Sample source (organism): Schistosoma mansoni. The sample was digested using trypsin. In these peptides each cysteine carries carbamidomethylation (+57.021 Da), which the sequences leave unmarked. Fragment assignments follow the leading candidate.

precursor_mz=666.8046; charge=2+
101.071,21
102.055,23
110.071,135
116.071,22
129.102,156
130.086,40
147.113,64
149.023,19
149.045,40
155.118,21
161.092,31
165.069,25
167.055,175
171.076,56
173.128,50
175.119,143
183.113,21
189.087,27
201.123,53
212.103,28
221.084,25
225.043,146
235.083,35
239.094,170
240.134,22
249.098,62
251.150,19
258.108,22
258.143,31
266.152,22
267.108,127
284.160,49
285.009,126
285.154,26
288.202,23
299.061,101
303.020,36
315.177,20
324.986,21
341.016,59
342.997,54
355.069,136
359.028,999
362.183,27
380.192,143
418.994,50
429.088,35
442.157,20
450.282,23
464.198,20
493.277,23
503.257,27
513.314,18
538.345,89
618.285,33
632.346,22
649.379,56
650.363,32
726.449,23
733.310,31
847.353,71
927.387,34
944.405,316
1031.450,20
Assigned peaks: 147.11 [y1] | 503.26 [y4] | 618.29 [y5] | 733.31 [y6] | 847.35 [y7] | 201.12 [b2] | 129.10 [y1-H2O] | 130.09 [y1-NH3] | 258.14 [y2-NH3] | 464.20 [y8-NH3++] | 183.11 [b2-H2O] | 284.16 [b3-H2O] | 173.13 [a2] | 101.07 [Imm-Q]
Potential peptides:
1) LSTSPNDDNNQK (confident, 99%)
Chemical formula: C52H85N17O24
Mass error: -0.5 ppm
Stretches of unproven order: L1-S2, T3-P5, N9-Q11